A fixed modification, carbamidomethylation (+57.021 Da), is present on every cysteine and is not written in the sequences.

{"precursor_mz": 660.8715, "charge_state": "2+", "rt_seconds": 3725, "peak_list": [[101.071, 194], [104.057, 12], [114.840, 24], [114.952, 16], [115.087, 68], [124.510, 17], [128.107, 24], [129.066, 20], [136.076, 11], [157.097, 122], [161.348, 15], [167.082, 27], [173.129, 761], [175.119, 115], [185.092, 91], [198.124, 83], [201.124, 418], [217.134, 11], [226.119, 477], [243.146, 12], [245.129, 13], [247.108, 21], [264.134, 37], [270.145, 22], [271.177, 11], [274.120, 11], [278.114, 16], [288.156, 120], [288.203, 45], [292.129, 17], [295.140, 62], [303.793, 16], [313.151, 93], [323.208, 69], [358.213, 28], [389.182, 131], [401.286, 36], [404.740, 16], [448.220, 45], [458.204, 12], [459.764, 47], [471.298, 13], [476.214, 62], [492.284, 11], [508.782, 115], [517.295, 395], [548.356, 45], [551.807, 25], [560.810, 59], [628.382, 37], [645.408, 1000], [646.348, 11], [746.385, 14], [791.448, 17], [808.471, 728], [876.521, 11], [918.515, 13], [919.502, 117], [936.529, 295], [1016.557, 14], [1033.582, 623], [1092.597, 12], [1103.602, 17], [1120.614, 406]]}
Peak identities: imm(Q) = 101.07; imm(Y) = 136.08; SP-CO internal = 157.10; SP-H2O internal = 167.08; a2 = 173.13; y1 = 175.12; SP internal = 185.09; PQ-CO internal = 198.12; b2 = 201.12; PF-CO internal = 217.13; PQ internal = 226.12; PF internal = 245.13; QY-CO internal = 264.13; b3-H2O = 270.15; y2-NH3 = 271.18; b3 = 288.16; y2 = 288.20; QY internal = 292.13; SPQ-H2O internal = 295.14; SPQ internal = 313.15; y5^2+ = 323.21; PFL internal = 358.21; PQY internal = 389.18; y3 = 401.29; y6^2+ = 404.74; PFLL internal = 471.30; SPQY internal = 476.21; y8-NH3^2+ = 508.78; y8^2+ = 517.30; y4 = 548.36; y9-H2O^2+ = 551.81; y9^2+ = 560.81; y5-NH3 = 628.38; y5 = 645.41; PQYPFL internal = 746.39; y6-NH3 = 791.45; y6 = 808.47; y7-NH3 = 919.50; y7 = 936.53; y8-NH3 = 1016.56; y8 = 1033.58; y9 = 1120.61
Proposed peptide: SISPQYPFLLR
Reliability: firm, 99%
Modified residues: none
Elemental formula: C63H97N15O16
Matched intensity: 94%
Backbone bonds with an ion: 9 of 10
From protein: chitinase (LOC116307000, A0A6P8J0J2)
Protein positions: 92-102
Observed mass: 1319.728 Da
Order not shown by the fragments: S1-I2

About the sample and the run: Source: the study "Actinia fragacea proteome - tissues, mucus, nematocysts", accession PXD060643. Taxonomy: Actinia fragacea. Proteome survey of the sea anemone Actinia fragacea, comparing the venomous nematocyst extract with four tissues (acrorhagi, tentacles, mesenteric filaments, column) and mucus secretion. Nematocysts were isolated from pooled tentacles of specimen batches, and tissues and mucus were dissected from three specimens, to catalogue toxins, antimicrobial peptides and other bioactive proteins. Enzyme: trypsin. Recorded with HCD fragmentation (instrument: Q Exactive HF).